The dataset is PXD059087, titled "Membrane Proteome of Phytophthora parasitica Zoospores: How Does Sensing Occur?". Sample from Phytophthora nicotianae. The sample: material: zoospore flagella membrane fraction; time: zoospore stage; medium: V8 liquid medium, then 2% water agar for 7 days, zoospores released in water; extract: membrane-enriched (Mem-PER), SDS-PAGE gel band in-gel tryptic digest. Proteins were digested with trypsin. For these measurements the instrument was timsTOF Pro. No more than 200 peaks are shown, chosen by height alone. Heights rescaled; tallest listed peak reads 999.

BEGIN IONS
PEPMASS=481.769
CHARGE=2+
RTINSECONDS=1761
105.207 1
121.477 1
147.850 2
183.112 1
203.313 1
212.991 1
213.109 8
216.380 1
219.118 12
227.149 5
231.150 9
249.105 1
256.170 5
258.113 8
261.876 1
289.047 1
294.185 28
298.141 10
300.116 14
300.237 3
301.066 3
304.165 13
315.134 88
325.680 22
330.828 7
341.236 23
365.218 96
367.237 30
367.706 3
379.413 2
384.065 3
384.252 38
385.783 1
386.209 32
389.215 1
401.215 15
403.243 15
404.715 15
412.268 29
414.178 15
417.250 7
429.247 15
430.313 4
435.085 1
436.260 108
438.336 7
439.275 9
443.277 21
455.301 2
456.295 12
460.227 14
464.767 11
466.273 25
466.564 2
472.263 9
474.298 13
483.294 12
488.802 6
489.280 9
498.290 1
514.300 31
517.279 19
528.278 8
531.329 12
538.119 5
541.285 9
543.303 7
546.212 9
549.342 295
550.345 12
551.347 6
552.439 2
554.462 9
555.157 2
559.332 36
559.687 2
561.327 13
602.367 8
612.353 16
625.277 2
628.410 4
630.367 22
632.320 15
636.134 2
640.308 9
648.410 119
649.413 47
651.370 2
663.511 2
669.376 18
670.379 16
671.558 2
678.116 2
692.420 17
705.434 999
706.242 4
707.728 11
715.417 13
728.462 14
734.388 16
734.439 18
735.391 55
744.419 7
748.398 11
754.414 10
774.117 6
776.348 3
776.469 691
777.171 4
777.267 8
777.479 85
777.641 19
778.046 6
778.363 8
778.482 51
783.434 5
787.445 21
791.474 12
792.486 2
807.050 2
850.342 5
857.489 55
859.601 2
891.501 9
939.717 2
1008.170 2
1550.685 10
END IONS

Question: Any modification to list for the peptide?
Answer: No, nothing to report.

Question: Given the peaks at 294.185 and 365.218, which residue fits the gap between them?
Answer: The separation is 71.033, consistent with alanine (A) at residue mass 71.037.

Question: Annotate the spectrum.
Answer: 294.185 is y(2)+ | 365.218 is y(3)+ | 436.260 is y(4)+ | 549.342 is y(5)+ | 648.410 is y(6)+ | 705.434 is y(7)+ | 776.469 is y(8)+ | 258.113 is b(3)+ | 315.134 is b(4)+ | 550.345 is y(5)+ isotope | 551.347 is y(5)+ 2nd isotope | 649.413 is y(6)+ isotope | 777.479 is y(8)+ isotope

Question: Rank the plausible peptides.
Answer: {"DAAGVIAAFK": "firm, 99%"}